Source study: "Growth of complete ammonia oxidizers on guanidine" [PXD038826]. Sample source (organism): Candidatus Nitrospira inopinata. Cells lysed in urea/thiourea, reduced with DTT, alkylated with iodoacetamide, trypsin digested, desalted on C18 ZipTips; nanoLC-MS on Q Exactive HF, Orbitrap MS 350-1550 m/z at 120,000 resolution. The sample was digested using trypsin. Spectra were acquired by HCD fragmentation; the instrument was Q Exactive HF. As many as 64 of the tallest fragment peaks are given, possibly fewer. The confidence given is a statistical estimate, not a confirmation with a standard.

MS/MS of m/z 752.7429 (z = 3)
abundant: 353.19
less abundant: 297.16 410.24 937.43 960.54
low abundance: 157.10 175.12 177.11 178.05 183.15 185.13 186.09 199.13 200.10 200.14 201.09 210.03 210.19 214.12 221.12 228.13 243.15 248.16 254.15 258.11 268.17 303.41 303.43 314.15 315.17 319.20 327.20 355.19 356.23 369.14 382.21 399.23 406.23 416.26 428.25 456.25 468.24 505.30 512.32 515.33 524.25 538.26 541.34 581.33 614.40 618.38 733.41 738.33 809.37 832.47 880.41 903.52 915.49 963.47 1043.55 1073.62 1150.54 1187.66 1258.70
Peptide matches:
1. (+43.01)-VATLLAEEQANLGAVDLVSATK (prob. 90%)
Formula: C97H166N26O35; Protein's organism: Candidatus Nitrospira
Explained peaks: 185.13: int LA, 186.09: int AN, 200.10: int QA, 200.14: int NL-CO, 201.09: int AE, 214.12: b2, 228.13: int NL, 248.16: y2, 258.11: int EQ, 297.16: b3-H2O, 314.15: int QAN, 315.17: b3, 319.20: y3, 406.23: y4, 410.24: b4-H2O, 428.25: b4, 505.30: y5, 541.34: b5, 618.38: y6, 733.41: y7, 832.47: y8, 903.52: y9, 960.54: y10, 1073.62: y11, 1187.66: y12, 1258.70: y13